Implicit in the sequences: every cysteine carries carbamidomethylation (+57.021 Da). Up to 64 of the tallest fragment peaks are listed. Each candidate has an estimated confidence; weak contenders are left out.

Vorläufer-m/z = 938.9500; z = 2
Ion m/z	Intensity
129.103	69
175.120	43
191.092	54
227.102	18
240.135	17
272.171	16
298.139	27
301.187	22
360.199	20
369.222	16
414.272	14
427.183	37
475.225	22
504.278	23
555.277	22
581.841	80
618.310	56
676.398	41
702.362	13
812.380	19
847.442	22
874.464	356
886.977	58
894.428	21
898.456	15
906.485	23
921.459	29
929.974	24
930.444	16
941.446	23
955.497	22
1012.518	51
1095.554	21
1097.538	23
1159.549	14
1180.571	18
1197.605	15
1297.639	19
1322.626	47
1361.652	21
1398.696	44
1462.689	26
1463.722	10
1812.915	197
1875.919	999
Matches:
- KGGYGGLM(ox)GVGQGSENPPR (good)
Modifications: oxidation on M8; Chemical formula: C78H125N25O27S; Error: -2.3 ppm; Explained intensity: 6%; Backbone bonds with an ion: 5 of 18; Measured neutral mass: 1875.885 Da
Fragment matches: y(1) = 175.120, y(2) = 272.171, y(3) = 369.222, parent-NH3++ = 930.444, y(9) = 941.446, y(11) = 1097.538, y(12)-CH4SO = 1180.571

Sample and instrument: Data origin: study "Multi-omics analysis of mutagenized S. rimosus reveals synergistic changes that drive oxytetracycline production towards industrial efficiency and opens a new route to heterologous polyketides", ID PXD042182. Taxonomy: Streptomyces rimosus subsp. rimosus. Sample conditions: material: cells. The sample was digested using trypsin. Analysis was carried out on Q Exactive HF. Where isotope peaks gave a fragment's charge, it was converted to its singly charged m/z.